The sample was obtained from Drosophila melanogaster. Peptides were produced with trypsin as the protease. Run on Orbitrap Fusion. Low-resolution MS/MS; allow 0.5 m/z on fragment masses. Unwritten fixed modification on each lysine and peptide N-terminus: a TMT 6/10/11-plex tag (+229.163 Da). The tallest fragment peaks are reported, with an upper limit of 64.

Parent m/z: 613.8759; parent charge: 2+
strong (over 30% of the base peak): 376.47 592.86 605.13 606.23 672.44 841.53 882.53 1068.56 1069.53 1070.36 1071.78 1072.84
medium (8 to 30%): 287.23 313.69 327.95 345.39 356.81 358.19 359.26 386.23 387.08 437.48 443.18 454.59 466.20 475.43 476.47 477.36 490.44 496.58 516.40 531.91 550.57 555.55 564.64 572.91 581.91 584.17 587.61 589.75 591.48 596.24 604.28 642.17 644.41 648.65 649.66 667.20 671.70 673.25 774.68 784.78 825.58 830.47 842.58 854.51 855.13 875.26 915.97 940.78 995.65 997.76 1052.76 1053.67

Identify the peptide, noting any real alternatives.
1. GVGTQPILGR: 99%

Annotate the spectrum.
287.23: b1
345.39: y3
386.23: b2
443.18: b3
516.40: a4
605.13: precursor-H2O^2+
672.44: b5
673.25: b5 13C
841.53: y8
842.58: y8 13C
882.53: b7
995.65: b8
1052.76: b9
1053.67: b9 13C